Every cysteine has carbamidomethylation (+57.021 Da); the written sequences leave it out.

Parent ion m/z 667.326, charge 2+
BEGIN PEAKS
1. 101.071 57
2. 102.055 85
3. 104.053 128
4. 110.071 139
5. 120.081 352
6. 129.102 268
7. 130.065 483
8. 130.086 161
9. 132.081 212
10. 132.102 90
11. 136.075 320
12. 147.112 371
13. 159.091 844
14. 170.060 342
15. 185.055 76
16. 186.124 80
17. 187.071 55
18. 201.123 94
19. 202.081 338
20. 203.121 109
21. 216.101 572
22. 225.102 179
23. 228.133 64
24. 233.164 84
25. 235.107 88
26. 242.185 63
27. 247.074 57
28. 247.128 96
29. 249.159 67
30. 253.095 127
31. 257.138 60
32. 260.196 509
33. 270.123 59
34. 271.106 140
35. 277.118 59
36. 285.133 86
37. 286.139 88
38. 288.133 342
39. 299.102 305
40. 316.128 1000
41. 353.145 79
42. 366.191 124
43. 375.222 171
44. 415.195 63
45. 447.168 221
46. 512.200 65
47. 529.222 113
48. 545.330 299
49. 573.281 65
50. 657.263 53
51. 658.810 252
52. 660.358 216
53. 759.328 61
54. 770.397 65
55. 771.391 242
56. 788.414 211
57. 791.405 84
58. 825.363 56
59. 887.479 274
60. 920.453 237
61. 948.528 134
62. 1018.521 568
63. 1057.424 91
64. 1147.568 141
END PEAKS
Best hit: WEMVQDGIDLK (0.99)
Mods: none
Formula: C59H92N14O19S
Cleavages seen: 9 of 10
Species: Homo sapiens
Peak annotations:
immonium Q 101.071
immonium E 102.055
immonium M 104.053
y1-18 129.102
y1-17 130.086
y1 147.112
immonium W 159.091
internal-VQ 228.133
y2-18 242.185
y2 260.196
internal-DGI 286.139
a2 288.133
b2 316.128
y3 375.222
b3 447.168
y5 545.330
b5-17 657.263
prec-17^2 658.810
y6 660.358
y7-18 770.397
y7-17 771.391
y7 788.414
y8 887.479
y9 1018.521
b9-17 1057.424
y10 1147.568

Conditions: Sample from Homo sapiens. Experimental condition: strain: K562; treatment: none (nuclear proteome); extract: nuclear extract, FASP digest; method: label-free, SAX fractionation; fraction: SAX pH 3. The spectra were recorded with HCD fragmentation.